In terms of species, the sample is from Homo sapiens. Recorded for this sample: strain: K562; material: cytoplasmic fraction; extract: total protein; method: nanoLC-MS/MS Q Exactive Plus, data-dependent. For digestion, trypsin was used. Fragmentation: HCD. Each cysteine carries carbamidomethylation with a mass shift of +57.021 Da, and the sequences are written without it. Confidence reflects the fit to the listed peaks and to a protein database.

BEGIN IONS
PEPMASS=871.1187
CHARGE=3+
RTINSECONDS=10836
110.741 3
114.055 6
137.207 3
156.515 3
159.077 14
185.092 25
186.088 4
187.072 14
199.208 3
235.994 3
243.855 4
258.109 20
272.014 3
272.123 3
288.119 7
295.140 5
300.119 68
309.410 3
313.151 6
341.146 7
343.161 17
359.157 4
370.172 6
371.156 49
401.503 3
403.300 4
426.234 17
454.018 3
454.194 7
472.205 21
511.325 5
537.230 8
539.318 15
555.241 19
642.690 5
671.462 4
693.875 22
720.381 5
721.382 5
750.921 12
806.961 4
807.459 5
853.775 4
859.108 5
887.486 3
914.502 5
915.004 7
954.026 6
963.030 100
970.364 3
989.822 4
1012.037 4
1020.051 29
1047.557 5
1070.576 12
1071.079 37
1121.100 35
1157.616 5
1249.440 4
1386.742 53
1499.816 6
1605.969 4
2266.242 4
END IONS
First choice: [+43.0058]-AANATTNPSQLLPLELVDKCIGSR (fairly high, 90%)
Elemental formula: C110H187N33O38S | Theoretical neutral mass: 2610.3436 Da | Precursor mass error: -3.6 ppm | Share of listed intensity explained: 44% | Protein match: U6 snRNA-associated Sm-like protein LSm5 (LSM5, Q9Y4Y9) | Residues: 2-25 | Order not fixed by the main ion series: A1-A2, N3-A4, S9-Q10, P13-E15, L16-D18, K19-R24
Assigned peaks:
186.088,b2
295.140,int TNP-H2O
313.151,int TNP
426.234,int PSQL
539.318,int PSQLL
693.875,y12(2+)
720.381,y6
806.961,y14(2+)
807.459,y14(2+) M+1
914.502,y16(2+)
915.004,y16(2+) M+1
954.026,y17-H2O(2+)
963.030,y17(2+)
1020.051,y18(2+)
1047.557,y9
1070.576,y19(2+)
1121.100,y20(2+)
1386.742,y12
1499.816,y13